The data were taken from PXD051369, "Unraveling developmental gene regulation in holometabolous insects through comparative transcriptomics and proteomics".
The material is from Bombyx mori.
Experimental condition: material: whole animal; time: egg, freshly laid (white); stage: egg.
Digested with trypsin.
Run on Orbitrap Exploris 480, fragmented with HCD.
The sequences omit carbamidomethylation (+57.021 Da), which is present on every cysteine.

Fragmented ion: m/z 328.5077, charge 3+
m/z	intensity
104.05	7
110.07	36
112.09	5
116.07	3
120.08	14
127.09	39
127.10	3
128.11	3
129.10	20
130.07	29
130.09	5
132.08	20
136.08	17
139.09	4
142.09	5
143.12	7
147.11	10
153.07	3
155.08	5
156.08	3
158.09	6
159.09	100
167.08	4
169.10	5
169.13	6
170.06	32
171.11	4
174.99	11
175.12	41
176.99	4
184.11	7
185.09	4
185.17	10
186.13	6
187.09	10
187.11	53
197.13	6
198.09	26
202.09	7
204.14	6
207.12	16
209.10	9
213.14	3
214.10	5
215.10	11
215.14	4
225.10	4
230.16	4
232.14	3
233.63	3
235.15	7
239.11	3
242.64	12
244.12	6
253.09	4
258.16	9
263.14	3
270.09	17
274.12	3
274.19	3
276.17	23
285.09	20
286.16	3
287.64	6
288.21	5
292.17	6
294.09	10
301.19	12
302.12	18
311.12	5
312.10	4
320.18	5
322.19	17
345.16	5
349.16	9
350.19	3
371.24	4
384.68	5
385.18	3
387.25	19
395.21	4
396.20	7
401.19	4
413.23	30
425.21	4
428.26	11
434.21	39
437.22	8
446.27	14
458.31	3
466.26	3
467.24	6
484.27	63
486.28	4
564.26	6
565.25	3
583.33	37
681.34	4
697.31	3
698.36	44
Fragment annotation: 159.09 W immonium, 484.27 y_4, 187.11 int(DV-28), 698.36 y_6, 175.12 y_1, 434.21 y_7-17^2, 583.33 y_5, 110.07 H immonium, 413.23 y_3, 276.17 y_2, 302.12 int(WD), 207.12 y_3^2, 242.64 y_4^2, 215.10 int(DV), 258.16 a_2, 209.10 int(AH), 143.12 int(VA-28), 396.20 y_3-17, 292.17 y_5^2, 158.09 y_1-17, 467.24 y_4-17, 112.09 R-17 immonium, 681.34 y_6-17, 171.11 int(VA), 401.19 b_3, 395.21 y_3-18, 274.12 int(WD-28), 466.26 y_4-18, 233.63 y_4-18^2, 286.16 b_2
Top candidate: VWDVAHTR (confidence 0.99)
Chemical formula: C44H66N14O12
Monoisotopic mass: 982.4985 Da
Precursor error: +2.8 ppm
Share of listed intensity explained: 51%
Backbone bonds with an ion: 6 of 7
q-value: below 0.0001
Protein match: Lissencephaly-1 homolog (A0A8R2QT64)
Organism: Bombyx mori
Stretches of unproven order: V1-W2